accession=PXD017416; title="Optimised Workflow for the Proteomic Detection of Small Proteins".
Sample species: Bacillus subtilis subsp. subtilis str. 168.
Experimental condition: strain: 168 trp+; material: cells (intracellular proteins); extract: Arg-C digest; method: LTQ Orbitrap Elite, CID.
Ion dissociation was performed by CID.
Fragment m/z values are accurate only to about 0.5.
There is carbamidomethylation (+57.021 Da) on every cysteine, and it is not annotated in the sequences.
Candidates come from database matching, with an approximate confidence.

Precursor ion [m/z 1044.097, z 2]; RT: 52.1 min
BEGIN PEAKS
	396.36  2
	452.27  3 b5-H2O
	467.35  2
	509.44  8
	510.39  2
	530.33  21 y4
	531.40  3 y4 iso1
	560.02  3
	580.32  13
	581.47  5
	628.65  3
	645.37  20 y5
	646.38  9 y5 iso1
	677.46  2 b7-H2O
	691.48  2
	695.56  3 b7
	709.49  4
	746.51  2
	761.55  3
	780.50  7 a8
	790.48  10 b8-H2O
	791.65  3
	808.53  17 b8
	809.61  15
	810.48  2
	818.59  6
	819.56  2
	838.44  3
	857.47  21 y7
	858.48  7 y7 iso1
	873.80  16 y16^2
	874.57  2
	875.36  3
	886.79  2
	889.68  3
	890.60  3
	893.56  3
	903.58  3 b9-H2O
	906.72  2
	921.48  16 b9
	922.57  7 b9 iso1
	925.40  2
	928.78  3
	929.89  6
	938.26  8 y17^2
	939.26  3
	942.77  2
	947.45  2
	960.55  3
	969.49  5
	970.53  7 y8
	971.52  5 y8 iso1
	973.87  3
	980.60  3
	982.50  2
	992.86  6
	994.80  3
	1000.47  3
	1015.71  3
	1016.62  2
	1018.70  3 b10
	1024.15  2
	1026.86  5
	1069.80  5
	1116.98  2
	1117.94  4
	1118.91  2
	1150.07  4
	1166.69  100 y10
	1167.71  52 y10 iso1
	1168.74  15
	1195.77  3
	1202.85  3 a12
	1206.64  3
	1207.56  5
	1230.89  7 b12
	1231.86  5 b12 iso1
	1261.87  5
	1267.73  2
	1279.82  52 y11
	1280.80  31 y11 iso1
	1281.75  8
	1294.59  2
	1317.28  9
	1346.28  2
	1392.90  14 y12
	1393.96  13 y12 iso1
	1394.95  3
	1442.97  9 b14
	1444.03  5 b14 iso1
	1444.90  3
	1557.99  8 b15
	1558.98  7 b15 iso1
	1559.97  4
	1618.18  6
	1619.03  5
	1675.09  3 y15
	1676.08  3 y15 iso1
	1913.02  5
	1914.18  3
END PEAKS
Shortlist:
#1 LVEAGPKILPVLPDDLIER 99%
Mods: none; Monoisotopic mass: 2086.2038 Da; Share of listed intensity explained: 66%; Bond coverage: 11 of 18; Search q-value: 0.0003; Protein match: NADH dehydrogenase-like protein YjlD (yjlD, P80861); Residues: 195-213; Precursor neutral mass: 2086.179 Da